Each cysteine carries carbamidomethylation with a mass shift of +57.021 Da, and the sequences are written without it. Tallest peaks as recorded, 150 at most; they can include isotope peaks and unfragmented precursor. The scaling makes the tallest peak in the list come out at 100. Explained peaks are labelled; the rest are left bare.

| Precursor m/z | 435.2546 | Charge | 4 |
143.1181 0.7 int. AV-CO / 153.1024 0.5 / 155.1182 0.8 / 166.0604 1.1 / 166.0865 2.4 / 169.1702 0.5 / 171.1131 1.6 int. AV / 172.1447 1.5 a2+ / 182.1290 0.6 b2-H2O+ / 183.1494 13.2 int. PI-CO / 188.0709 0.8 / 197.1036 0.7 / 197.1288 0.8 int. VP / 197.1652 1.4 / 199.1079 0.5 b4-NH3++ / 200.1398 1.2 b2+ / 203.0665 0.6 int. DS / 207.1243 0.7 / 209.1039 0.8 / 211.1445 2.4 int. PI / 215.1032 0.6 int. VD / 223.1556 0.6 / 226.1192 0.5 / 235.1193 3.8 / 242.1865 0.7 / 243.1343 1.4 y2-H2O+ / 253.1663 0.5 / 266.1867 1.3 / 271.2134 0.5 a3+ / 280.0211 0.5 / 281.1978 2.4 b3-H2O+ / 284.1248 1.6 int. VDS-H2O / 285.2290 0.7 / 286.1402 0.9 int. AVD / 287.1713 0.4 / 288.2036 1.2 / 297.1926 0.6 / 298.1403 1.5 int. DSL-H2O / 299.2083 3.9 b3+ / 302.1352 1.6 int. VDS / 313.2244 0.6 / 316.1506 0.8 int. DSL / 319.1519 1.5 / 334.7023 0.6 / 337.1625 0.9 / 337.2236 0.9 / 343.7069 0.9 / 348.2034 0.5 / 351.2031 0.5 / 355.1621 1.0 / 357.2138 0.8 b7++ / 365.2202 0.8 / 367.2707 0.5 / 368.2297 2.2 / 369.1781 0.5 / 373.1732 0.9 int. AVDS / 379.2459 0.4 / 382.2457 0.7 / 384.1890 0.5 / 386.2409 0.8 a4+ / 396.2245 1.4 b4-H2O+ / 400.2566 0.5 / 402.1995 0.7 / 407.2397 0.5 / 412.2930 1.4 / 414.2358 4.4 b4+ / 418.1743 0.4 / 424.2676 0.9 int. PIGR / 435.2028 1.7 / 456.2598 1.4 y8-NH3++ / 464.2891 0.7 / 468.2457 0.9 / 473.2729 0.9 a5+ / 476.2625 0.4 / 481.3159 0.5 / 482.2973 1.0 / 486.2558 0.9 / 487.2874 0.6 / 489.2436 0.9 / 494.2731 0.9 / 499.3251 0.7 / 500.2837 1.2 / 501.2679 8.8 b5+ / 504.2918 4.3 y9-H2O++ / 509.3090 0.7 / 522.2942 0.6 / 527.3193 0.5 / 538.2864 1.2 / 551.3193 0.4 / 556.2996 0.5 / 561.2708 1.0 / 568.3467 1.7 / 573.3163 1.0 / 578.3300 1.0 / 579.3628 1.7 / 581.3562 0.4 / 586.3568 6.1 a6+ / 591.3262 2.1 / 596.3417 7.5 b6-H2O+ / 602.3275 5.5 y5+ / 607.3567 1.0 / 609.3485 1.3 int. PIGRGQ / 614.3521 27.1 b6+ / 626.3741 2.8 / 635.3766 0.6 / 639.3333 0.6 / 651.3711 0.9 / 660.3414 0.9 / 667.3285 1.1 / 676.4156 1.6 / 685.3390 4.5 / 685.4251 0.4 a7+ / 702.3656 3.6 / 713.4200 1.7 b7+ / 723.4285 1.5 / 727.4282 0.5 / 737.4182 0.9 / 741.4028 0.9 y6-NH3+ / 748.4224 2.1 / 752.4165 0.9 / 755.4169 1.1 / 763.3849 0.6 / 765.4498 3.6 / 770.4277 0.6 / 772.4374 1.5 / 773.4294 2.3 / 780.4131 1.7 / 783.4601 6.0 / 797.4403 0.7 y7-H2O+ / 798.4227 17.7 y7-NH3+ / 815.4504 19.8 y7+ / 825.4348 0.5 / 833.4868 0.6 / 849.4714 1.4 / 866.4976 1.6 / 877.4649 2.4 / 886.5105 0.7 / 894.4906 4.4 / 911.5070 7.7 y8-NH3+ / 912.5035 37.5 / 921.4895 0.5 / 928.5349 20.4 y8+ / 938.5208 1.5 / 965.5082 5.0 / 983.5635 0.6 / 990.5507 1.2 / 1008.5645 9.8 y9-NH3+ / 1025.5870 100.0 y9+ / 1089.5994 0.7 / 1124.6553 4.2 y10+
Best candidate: KAVDSLVPIGRGQREL
Confidence in the match: firm, 99%
Formula: C75H132N24O23; Intensity explained: 65%; Bond coverage: 9 of 15; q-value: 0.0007; From protein: ATP synthase subunit alpha, mitochondrial (atp-1, Q9XXK1); Position in protein: 179-194; Order not fixed by the main ion series: K1-A2, G10-R11, G12-L16

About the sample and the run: This one is from Caenorhabditis elegans. Sample details: strain: syp-4::ha(ie29); gfp::cosa-1(meIs8); genotype: HA-tagged SYP-4, GFP-tagged COSA-1; material: meiotic nuclei from germline; time: young adult (48 hours after L1); medium: peptone-enriched nematode growth medium with E. coli OP50; treatment: bait: anti-HA antibody (SYP-4::HA); extract: anti-HA immunoprecipitation, in-gel digestion. The digesting enzyme was chymotrypsin.